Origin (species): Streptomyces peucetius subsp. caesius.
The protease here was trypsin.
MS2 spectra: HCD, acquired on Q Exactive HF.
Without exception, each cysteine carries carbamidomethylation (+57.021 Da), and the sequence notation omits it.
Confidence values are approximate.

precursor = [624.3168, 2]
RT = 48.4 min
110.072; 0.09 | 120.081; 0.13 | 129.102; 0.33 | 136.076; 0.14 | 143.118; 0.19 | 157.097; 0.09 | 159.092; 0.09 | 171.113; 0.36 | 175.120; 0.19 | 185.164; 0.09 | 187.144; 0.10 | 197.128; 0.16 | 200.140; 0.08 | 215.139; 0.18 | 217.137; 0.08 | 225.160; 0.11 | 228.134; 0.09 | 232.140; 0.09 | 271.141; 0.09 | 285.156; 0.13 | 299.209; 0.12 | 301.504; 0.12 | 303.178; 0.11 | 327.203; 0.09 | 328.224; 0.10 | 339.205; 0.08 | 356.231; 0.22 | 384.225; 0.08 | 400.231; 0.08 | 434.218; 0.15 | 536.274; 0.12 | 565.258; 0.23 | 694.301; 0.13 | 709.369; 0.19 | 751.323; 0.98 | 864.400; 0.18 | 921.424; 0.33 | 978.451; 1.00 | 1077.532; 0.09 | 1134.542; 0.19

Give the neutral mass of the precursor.
Evaluating 2 × (m/z − 1.00728) gives 1246.619 Da.

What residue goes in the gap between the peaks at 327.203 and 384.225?
For a gap of 57.022, the match is glycine (G), with residue mass 57.021.

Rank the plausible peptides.
IGVGGIGEMMAGR
Confidence in the match: confident

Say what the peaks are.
{"129.10": "int GV-CO", "143.12": "a2", "157.10": "int GV", "171.11": "b2", "175.12": "y1", "228.13": "int GGI", "232.14": "y2", "271.14": "int GVGG", "285.16": "int GGIG", "299.21": "a4", "303.18": "y3", "327.20": "b4", "356.23": "a5", "384.23": "b5", "434.22": "y4", "565.26": "y5", "694.30": "y6", "751.32": "y7", "864.40": "y8", "921.42": "y9", "978.45": "y10", "1134.54": "y12"}

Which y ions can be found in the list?
y1, y2, y3, y4, y5, y6, y7, y8, y9, y10 and y12.

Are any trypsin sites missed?
None.

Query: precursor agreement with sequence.
From the calculated m/z, 624.3154, an error of +2.3 ppm follows.

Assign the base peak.
mz=978.451; ion=y10; description=the last 10 residues (GGIGEMMAGR), charge 1+